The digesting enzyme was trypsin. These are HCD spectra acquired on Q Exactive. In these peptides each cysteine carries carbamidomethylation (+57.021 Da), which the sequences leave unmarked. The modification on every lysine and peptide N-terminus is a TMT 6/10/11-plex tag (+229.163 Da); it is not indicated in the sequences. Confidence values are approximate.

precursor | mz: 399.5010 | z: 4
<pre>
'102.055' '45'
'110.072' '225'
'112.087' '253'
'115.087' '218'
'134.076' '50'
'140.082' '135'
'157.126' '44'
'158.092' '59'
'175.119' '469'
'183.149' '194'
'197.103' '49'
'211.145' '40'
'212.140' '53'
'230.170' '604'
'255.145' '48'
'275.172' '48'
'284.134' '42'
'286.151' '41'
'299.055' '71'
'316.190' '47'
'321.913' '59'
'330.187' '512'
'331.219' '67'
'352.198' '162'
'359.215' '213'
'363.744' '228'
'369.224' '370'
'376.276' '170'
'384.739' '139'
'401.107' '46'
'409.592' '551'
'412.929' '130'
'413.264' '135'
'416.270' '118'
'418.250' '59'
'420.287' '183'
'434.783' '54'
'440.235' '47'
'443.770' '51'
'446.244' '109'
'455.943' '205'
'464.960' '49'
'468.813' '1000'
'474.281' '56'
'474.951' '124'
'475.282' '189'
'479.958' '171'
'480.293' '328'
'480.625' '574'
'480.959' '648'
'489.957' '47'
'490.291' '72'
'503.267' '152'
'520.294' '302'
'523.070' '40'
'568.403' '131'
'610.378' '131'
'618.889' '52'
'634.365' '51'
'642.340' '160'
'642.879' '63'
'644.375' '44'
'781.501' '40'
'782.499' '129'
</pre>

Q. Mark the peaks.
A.
  102.055 immonium E
  112.087 immonium R-NH3
  158.092 y1-NH3
  175.119 y1
  183.149 internal-PI-CO
  211.145 internal-PI
  230.170 whole tag
  255.145 y2-NH3
  330.187 b4^2+
  331.219 a1
  352.198 y3-NH3
  359.215 b1
  363.744 y4^2+
  369.224 y3
  409.592 b7^3+
  412.929 y9^3+
  413.264 y9^3+ iso1
  418.250 a2
  420.287 y5^2+
  446.244 b2
  468.813 y6^2+
  503.267 b3
  568.403 internal-PIK
  610.378 y9-NH3^2+
  618.889 y9^2+
  642.340 b4-NH3

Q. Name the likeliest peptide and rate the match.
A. ESGRPIKPPR
Certainty: 0.99

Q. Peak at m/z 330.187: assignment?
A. m/z 330.187 represents b4^2+, namely the first 4 residues (ESGR), charge 2+.

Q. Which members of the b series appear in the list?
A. b1, b2, b3, b4 and b7.

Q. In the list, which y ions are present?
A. y1, y3, y4, y5, y6 and y9.